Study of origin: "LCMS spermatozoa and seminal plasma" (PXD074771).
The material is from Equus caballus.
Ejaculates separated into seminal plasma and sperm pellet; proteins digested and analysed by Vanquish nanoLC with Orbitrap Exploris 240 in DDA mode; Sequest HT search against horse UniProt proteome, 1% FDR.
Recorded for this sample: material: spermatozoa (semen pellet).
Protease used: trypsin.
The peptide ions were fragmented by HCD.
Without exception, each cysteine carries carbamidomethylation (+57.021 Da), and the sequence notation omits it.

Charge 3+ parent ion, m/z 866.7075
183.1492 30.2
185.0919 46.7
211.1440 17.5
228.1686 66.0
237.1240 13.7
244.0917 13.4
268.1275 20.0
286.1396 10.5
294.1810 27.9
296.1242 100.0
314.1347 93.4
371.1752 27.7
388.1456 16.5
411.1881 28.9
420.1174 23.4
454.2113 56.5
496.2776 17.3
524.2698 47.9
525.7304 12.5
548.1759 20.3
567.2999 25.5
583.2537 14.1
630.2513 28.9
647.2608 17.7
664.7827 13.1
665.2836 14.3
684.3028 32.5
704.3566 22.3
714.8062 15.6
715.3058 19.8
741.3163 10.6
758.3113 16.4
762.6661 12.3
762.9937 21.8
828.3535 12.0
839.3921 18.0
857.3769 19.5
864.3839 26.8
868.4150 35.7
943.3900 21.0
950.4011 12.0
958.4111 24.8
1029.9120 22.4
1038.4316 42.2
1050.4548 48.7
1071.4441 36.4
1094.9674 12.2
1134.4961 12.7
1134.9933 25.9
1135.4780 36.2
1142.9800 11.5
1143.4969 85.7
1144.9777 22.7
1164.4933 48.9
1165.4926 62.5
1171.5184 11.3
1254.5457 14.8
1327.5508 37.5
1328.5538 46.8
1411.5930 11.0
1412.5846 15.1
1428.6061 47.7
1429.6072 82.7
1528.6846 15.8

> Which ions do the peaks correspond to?
y2 +FK (294.1810) | y3 +C (454.2113) | y4 +L (567.2999) | y5 +H (704.3566) | y6 +C (864.3839) | y8 +GE (1050.4548) | y8 2+ (525.7304) | y9 +N (1164.4933) | y10 +Y (1327.5508) | y11 +T (1428.6061) | y11 2+ (714.8062) | y19 2+ (1142.9800) | b2 +PS (185.0919) | b3 +E (314.1347) | b4 +P (411.1881) | b5 +I (524.2698) | b6 +C (684.3028) | b7 +G (741.3163) | b8 +S (828.3535) | b9 +D (943.3900) | b10 +Q (1071.4441) | y11-NH3 (1411.5930) | b3-H2O (296.1242) | b12-NH3 (1254.5457) | a3 (286.1396) | a5 (496.2776) | int(PI-CO) (183.1492) | int(PI) (211.1440) | int(DQ) (244.0917) | int(PIC) (371.1752) | int(GSDQ) (388.1456) | int(CGSD) (420.1174) | int(PICGSD) (630.2513) | y11 2+ M+1 (715.3058) | y9 M+1 (1165.4926) | y10 M+1 (1328.5538) | y11-NH3 M+1 (1412.5846) | y11 M+1 (1429.6072)

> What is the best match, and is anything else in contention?
PSEPICGSDQVTYNGECHLCFK
Probability correct: 99%

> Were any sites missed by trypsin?
The peptide contains none.

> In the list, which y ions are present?
y2, y3, y4, y5, y6, y8, y9, y10, y11 and y19.

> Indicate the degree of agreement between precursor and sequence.
Theoretical m/z = 866.7068, thus error = +0.8 ppm.

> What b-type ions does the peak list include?
b2, b3, b4, b5, b6, b7, b8, b9 and b10.